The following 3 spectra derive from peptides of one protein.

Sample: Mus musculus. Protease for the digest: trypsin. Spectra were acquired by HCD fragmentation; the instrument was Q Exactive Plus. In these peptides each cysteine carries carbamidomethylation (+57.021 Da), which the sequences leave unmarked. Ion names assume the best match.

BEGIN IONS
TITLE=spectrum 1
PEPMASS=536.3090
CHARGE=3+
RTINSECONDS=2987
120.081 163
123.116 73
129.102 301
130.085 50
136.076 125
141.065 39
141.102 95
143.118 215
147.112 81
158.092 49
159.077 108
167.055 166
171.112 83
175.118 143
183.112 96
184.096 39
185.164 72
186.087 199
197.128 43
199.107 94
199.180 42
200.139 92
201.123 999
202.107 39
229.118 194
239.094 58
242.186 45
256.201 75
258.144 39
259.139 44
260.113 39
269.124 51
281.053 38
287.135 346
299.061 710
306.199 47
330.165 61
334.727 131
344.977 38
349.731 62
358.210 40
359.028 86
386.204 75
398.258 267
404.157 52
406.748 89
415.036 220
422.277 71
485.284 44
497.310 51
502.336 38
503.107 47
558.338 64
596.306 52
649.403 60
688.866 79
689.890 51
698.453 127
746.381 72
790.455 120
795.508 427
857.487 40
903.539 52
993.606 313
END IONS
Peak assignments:
147.112 → y1 +K
502.336 → y4 +KQV
698.453 → y6 +PV
349.731 → y6^2
795.508 → y7 +P
398.258 → y7^2
993.606 → y9 +PT
497.310 → y9^2
229.118 → b2 +DL
330.165 → b3 +T
129.102 → y1-H2O
130.085 → y1-NH3
596.306 → b6-H2O
201.123 → a2
269.124 → int(TGQ-H2O)
287.135 → int(TGQ)
386.204 → int(TGQV)
422.277 → int(PPVK)
649.403 → int(PPVKQV)
Possible identities:
* DLTGQVPTPPVKQVK: 0.99

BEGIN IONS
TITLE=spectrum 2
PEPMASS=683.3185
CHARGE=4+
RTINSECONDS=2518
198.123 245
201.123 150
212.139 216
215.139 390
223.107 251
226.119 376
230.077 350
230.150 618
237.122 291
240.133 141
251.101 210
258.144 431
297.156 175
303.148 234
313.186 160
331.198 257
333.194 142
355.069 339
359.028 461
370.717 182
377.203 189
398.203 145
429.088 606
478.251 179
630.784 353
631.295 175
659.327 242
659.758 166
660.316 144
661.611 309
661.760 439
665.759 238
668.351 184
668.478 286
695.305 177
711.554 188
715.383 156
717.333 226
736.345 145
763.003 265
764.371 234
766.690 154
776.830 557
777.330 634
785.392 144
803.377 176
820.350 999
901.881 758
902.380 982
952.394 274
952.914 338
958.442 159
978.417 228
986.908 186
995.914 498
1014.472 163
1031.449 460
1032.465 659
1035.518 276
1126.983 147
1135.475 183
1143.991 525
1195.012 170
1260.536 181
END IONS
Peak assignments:
377.203 → y3 +TEK
478.251 → y4 +T
1260.536 → y10
630.784 → y10^2
695.305 → y11^2 +E
776.830 → y12^2 +Y
820.350 → y13^2 +S
901.881 → y14^2 +Y
952.394 → y15^2 +T
995.914 → y16^2 +S
1031.449 → y17^2 +A
1143.991 → y19^2 +PQ
763.003 → y19^3
215.139 → b2 +IT
370.717 → b7^2
258.144 → y2-H2O
986.908 → y16-H2O^2
1135.475 → y19-NH3^2
297.156 → int(PQA)
313.186 → int(TKT-H2O)
331.198 → int(TKT)
398.203 → int(TPQA)
777.330 → y12^2 13C
902.380 → y14^2 13C
Possible identities:
* ITKTPQASTYSYETSDRCYTTEK: 0.99

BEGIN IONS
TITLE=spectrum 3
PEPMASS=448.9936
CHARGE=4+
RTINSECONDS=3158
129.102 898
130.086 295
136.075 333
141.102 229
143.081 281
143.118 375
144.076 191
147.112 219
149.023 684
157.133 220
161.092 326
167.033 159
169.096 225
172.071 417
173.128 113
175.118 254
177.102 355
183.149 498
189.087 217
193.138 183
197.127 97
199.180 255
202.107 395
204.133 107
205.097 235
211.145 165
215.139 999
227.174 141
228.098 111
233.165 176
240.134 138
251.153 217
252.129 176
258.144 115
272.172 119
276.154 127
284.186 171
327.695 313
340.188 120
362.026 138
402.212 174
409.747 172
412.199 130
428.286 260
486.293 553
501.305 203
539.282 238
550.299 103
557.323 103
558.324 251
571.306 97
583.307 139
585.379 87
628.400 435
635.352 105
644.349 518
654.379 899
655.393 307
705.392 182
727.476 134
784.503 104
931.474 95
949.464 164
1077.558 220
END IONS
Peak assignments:
147.112 → y1 +K
501.305 → y4 +PEK
251.153 → y4^2
558.324 → y5 +G
705.392 → y6 +F
949.464 → y8 +ED
1077.558 → y9 +K
539.282 → y9^2
644.349 → y11^2 +PI
189.087 → b2 +ST
129.102 → y1-H2O
130.086 → y1-NH3
228.098 → b3-H2O
161.092 → a2
Possible identities:
* STGFIPIKEDFGPEKK: 0.98

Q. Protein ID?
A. Microtubule-associated protein 1B (Map1b, P14873).